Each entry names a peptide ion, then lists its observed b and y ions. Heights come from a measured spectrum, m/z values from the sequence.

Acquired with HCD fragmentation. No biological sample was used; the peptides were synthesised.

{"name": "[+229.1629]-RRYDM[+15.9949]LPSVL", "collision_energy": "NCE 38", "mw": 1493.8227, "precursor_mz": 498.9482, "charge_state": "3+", "peak_mz": [820.4627, 682.3713, 632.8371, 589.3211, 542.3724, 540.7947, 484.2527, 415.2551, 410.7350, 386.2713, 353.2215, 271.6898, 231.1703, 132.1019], "intensity": [0.05, 0.07, 0.87, 0.11, 0.02, 0.41, 0.38, 0.02, 1.00, 0.04, 0.02, 0.04, 0.14, 0.91], "ann": ["b4", "b9++", "b8++", "b7++", "b2", "b6++", "b5++", "y4", "b4++", "b1", "b3++", "b2++", "y2", "y1"]}

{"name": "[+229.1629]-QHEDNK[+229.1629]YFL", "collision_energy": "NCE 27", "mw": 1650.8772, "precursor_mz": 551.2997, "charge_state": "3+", "peak_mz": [1028.5614, 913.5345, 799.4915, 760.8986, 687.3643, 605.8326, 495.2877, 442.2336, 427.2037, 370.1823, 358.2288, 312.6688, 279.1703, 248.1475, 120.0811], "intensity": [0.12, 0.12, 0.06, 0.12, 0.71, 1.00, 0.41, 0.06, 0.29, 0.59, 0.06, 0.47, 0.41, 0.18, 0.18], "ann": ["y6", "y5", "y4", "b8++", "b7++", "b6++", "b2", "y3", "b5++", "b4++", "b1", "b3++", "y2", "b2++", "imm. F"]}

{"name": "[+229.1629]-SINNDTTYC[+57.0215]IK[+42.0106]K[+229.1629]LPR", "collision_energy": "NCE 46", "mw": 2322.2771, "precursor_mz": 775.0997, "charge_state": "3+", "peak_mz": [1348.7972, 1185.7339, 1025.7032, 975.4944, 947.5063, 912.6192, 874.4468, 773.3991, 742.5137, 658.3721, 544.3292, 430.2863, 385.2558, 317.2022, 272.1717, 175.1190], "intensity": [0.06, 0.08, 0.05, 0.07, 0.05, 0.07, 0.13, 0.60, 0.07, 0.22, 0.56, 0.42, 0.18, 1.00, 0.47, 0.35], "ann": ["y8", "y7", "y6", "b7", "y13++", "y5", "b6", "b5", "y4", "b4", "b3", "b2", "y3", "b1", "y2", "y1"]}

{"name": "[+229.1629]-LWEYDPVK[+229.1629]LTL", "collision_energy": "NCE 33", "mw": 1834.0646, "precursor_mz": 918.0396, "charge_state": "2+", "peak_mz": [1492.8250, 1306.7456, 1177.7030, 1132.5876, 1014.6396, 936.4664, 899.6127, 852.4922, 821.4395, 801.9684, 745.4264, 703.4915, 658.3762, 529.3336, 343.2543], "intensity": [0.14, 0.08, 0.11, 0.05, 0.10, 1.00, 0.97, 0.42, 0.10, 0.44, 0.47, 0.14, 0.24, 0.16, 0.58], "ann": ["y10", "y9", "y8", "b7", "y7", "b5", "y6", "b10++", "b4", "b9++", "b8++", "y4", "b3", "b2", "b1"]}

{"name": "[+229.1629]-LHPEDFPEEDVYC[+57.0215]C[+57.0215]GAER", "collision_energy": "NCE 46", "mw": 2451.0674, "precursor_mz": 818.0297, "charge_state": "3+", "peak_mz": [1484.5780, 1258.4827, 1129.4401, 1014.4131, 968.5039, 915.3447, 821.4355, 752.2814, 706.4086, 592.2508, 484.7556, 480.3132, 432.2201, 411.2214, 375.1987, 353.7079, 343.2543, 304.1616, 289.1866, 240.6602, 175.1190], "intensity": [0.03, 0.04, 0.05, 0.14, 0.04, 0.18, 0.33, 0.13, 0.05, 0.10, 0.02, 1.00, 0.07, 0.25, 0.01, 0.07, 0.75, 0.03, 0.02, 0.04, 0.20], "ann": ["y12", "y10", "y9", "y8", "b6", "y7", "b5", "y6", "b4", "y5", "b6++", "b2", "y4", "b5++", "y3", "b4++", "b1", "y2", "b3++", "b2++", "y1"]}

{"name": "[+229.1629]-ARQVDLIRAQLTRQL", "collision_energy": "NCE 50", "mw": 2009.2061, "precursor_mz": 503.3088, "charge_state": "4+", "peak_mz": [1025.6305, 912.5464, 829.4890, 799.4623, 758.4519, 690.9173, 663.8962, 630.3933, 626.8880, 606.3828, 591.3694, 585.3670, 549.8408, 532.3245, 517.3093, 513.3189, 493.2987, 460.9473, 457.3084, 456.7769, 418.2611, 416.2616, 400.2348, 394.5821, 342.7213, 301.2073, 293.1871, 260.1605, 229.1579, 132.1019], "intensity": [0.01, 0.03, 0.05, 0.07, 0.03, 0.02, 0.02, 0.05, 0.04, 0.05, 0.02, 0.01, 0.09, 0.02, 0.11, 0.09, 0.03, 0.06, 0.16, 0.17, 0.01, 0.03, 1.00, 0.04, 0.04, 0.13, 0.07, 0.01, 0.14, 0.13], "ann": ["b7", "b6", "y7", "b5", "y6", "b10++", "y11++", "y5", "b9++", "y10++", "b8++", "b3", "y9++", "b12+++", "y4", "b7++", "y8++", "b10+++", "b2", "b6++", "b9+++", "y3", "b5++", "b8+++", "b4++", "b1", "b3++", "y2", "b2++", "y1"]}

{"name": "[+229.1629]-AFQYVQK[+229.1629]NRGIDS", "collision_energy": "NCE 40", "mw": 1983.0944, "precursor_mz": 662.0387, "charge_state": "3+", "peak_mz": [1245.7113, 1146.6428, 1018.5843, 966.5247, 842.4544, 838.4661, 825.9777, 797.4669, 768.9202, 739.3976, 719.4164, 704.8909, 661.3264, 623.3593, 576.3343, 573.8251, 547.2834, 448.2757, 301.2073, 221.0768, 106.0499], "intensity": [0.03, 0.08, 0.05, 0.09, 0.14, 0.21, 0.09, 0.03, 0.09, 0.62, 0.18, 0.09, 0.09, 0.05, 1.00, 0.06, 0.08, 0.41, 0.55, 0.10, 0.03], "ann": ["y9", "y8", "y7", "b6", "y12++", "b5", "b10++", "b9++", "y11++", "b4", "b8++", "y10++", "y6", "y9++", "b3", "y8++", "y5", "b2", "b1", "y2", "y1"]}

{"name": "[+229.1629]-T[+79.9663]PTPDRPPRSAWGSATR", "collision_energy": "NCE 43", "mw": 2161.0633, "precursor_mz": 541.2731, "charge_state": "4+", "peak_mz": [836.4139, 835.4057, 777.4002, 748.3737, 677.3365, 671.3604, 593.3098, 584.6360, 552.2852, 544.7834, 518.6025, 496.2570, 491.2572, 447.9093, 434.2358, 411.1842, 347.2037, 339.1719, 331.1738, 276.1666, 175.1190], "intensity": [0.11, 0.22, 0.08, 0.17, 0.34, 0.09, 1.00, 0.30, 0.04, 0.18, 0.21, 0.04, 0.88, 0.72, 0.23, 0.38, 0.14, 0.04, 0.02, 0.11, 0.95], "ann": ["b12++", "y8", "y14++", "y7", "y6", "y12++", "y11++", "y16+++", "y15+++", "y10++", "y14+++", "y9++", "y5", "y12+++", "y4", "b1", "y3", "y6++", "y9+++", "y2", "y1"]}

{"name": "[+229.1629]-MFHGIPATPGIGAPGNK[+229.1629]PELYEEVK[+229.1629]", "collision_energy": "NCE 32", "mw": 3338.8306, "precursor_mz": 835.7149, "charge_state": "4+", "peak_mz": [1706.9729, 1479.7980, 1263.2045, 1235.6721, 1214.6780, 1179.1594, 1128.6356, 1084.5811, 1080.1093, 1053.0902, 1051.5985, 1009.5767, 995.0565, 983.5334, 966.5458, 931.0272, 912.4963, 896.4927, 882.5009, 853.9901, 842.4720, 817.4398, 815.4435, 796.9686, 786.4421, 752.7595, 740.4026, 733.4293, 704.8841, 702.3595, 676.3734, 645.3380, 644.6996, 621.0206, 619.8313, 618.3397, 604.3867, 542.7942, 508.2791, 492.2704, 475.3441, 456.7518, 408.2254, 376.2757, 361.2107, 351.6834, 323.1726], "intensity": [0.01, 0.01, 0.05, 0.11, 0.02, 0.04, 0.51, 0.11, 0.11, 0.01, 0.08, 0.03, 0.43, 0.07, 0.12, 1.00, 0.01, 0.06, 0.06, 0.04, 0.04, 0.08, 0.78, 0.04, 0.05, 0.26, 0.03, 0.06, 0.06, 0.31, 0.03, 0.08, 0.02, 0.12, 0.12, 0.02, 0.06, 0.11, 0.07, 0.13, 0.07, 0.04, 0.28, 0.12, 0.02, 0.35, 0.09], "ann": ["y10", "b13", "y20++", "y8", "y19++", "y18++", "y17++", "b8", "y16++", "b17++", "y15++", "y6", "y14++", "b7", "y13++", "y12++", "b6", "y5", "y11++", "y10++", "y20+++", "b15++", "b5", "y9++", "y18+++", "y17+++", "b13++", "y4", "b12++", "b4", "b11++", "b3", "y13+++", "y12+++", "b10++", "y8++", "y3", "b8++", "b2", "b7++", "y2", "b6++", "b5++", "y1", "b1", "b4++", "b3++"]}

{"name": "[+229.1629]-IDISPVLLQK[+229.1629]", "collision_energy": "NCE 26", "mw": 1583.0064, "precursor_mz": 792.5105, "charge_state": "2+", "peak_mz": [1241.7666, 1208.7452, 1126.7397, 1080.6866, 1013.6556, 967.6025, 926.6236, 658.3973, 617.4184, 571.3653, 504.3343, 458.2812, 376.2757, 343.2543], "intensity": [0.59, 0.15, 0.86, 0.12, 0.71, 0.17, 0.53, 0.49, 0.15, 0.49, 0.20, 1.00, 0.50, 0.37], "ann": ["y9", "b9", "y8", "b8", "y7", "b7", "y6", "b4", "y3", "b3", "y2", "b2", "y1", "b1"]}